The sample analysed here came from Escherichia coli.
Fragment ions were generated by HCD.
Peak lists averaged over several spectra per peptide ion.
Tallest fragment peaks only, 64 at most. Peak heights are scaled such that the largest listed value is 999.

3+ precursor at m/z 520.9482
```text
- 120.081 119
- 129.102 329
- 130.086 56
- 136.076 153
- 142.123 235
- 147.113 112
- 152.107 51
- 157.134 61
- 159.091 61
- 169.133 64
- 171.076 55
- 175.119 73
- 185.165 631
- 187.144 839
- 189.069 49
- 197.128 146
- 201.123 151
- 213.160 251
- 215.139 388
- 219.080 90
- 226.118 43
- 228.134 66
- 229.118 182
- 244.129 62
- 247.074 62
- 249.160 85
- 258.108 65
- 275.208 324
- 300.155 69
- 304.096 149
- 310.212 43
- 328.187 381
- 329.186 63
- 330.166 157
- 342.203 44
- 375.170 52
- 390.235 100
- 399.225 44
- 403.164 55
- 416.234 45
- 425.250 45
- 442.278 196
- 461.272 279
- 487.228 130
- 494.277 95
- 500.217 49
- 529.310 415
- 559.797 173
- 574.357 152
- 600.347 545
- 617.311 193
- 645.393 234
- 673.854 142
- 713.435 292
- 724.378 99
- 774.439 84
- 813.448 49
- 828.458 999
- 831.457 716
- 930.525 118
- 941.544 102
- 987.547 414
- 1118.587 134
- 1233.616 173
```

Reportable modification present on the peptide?
Yes - deamidation on N4.

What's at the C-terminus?
Lysine, K.

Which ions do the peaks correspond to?
147.113 = y1+, 275.208 = y2+, 390.235 = y3+, 461.272 = y4+, 574.357 = y5+, 645.393 = y6+, 774.439 = y7+, 831.457 = y8+, 416.234 = y8++, 930.525 = y9+, 987.547 = y10+, 494.277 = y10++, 1118.587 = y11+, 559.797 = y11++, 1233.616 = y12+, 617.311 = y12++, 673.854 = y13++, 724.378 = y14++, 215.139 = b2+, 129.102 = y1-H2O+, 130.086 = y1-NH3+, 813.448 = y8-H2O+, 197.128 = b2-H2O+, 310.212 = b3-H2O+, 187.144 = a2+, 189.069 = MG internal, 201.123 = LN[+0.9840]-CO internal, 219.080 = N[+0.9840]M-CO internal, 229.118 = LN[+0.9840] internal, 244.129 = DK internal, 247.074 = N[+0.9840]M internal, 258.108 = GEA internal, 300.155 = IAD internal, 304.096 = N[+0.9840]MG internal, 330.166 = TLN[+0.9840] internal, 403.164 = N[+0.9840]MGV internal

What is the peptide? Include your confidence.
{"ITLN[+0.9840]MGVGEAIADKK": "very high, 99%"}

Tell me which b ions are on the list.
b2.

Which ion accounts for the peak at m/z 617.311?
Peak m/z 617.311 -> y12++: the last 12 residues (NMGVGEAIADKK), charge 2+.

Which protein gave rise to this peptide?
Large ribosomal subunit protein uL5 (rplE, P62399), residues 34 to 48.